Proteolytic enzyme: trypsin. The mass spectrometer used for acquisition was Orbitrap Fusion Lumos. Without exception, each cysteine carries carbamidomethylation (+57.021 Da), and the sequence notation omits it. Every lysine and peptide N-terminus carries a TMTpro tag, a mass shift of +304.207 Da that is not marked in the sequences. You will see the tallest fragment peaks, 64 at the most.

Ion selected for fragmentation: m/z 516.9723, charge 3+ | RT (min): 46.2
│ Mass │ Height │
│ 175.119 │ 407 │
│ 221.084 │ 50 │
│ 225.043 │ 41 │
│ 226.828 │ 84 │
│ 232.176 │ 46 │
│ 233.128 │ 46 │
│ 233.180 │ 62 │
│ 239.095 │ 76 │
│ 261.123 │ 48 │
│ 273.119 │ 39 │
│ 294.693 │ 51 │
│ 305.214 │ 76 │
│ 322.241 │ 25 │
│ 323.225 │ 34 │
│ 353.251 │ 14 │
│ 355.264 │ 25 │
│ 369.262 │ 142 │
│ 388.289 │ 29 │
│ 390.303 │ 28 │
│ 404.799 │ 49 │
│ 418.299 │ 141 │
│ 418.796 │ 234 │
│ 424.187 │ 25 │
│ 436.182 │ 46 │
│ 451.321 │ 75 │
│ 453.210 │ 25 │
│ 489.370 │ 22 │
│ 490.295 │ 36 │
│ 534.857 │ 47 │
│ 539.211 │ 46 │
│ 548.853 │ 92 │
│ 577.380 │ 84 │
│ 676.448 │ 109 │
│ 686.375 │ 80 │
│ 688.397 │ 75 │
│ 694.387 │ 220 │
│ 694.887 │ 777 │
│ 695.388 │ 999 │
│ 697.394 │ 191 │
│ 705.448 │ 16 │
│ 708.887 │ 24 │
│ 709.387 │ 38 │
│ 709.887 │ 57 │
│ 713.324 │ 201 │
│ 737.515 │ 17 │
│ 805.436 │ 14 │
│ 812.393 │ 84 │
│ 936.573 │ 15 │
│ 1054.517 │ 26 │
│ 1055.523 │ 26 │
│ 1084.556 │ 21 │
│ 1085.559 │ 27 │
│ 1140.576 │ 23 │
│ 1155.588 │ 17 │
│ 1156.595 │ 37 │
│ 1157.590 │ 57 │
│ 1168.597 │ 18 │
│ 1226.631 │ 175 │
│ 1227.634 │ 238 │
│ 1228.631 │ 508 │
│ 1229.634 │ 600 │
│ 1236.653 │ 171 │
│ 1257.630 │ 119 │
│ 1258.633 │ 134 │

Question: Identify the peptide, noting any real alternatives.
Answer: KVPYYDR
ID confidence: probable
Other contenders: none in contention

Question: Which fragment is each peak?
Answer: 175.119 is y1+, 273.119 is y2-NH3+, 305.214 is whole tag, 369.262 is b1++, 418.796 is b2++, 436.182 is y3-NH3+, 453.210 is y3+, 548.853 is b4++, 713.324 is y5+, 737.515 is b1+, 812.393 is y6+